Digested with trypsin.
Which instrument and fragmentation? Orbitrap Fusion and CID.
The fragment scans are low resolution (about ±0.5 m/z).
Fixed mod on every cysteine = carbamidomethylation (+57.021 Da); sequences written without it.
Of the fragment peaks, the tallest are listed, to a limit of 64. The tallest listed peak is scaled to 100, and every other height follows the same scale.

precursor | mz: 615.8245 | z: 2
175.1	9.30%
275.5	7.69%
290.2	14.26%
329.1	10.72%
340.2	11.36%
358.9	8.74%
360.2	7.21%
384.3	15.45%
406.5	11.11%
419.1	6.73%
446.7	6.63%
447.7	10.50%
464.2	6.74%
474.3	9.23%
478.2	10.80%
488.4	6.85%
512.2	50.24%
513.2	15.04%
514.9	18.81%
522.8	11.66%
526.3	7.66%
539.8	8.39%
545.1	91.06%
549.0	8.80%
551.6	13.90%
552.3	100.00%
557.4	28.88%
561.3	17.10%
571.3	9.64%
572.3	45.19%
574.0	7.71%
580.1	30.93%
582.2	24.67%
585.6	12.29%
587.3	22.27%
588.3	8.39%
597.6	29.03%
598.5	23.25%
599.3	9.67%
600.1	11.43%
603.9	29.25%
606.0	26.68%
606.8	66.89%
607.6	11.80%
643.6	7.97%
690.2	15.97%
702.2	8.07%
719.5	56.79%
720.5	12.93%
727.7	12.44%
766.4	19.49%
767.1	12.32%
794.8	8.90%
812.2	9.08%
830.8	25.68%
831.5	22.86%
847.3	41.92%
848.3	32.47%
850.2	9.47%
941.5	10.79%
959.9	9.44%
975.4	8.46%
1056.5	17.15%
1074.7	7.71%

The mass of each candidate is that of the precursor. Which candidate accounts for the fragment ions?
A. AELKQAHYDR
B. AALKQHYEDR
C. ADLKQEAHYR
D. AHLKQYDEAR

It is B, AALKQHYEDR. The b and y ions that match come to 5 for A, 17 for B, 5 for C and 4 for D.

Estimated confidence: confident, 99%
Interpreted peaks: 175.1 y_1, 290.2 y_2, 384.3 b_4, 419.1 y_3, 488.4 y_7^2, 512.2 b_5, 513.2 b_5 iso1, 545.1 y_8^2, 580.1 y_9^2, 582.2 y_4, 606.8 prec-H2O^2, 702.2 y_5-NH3, 719.5 y_5, 720.5 y_5 iso1, 847.3 y_6, 941.5 b_8, 975.4 y_7, 1056.5 b_9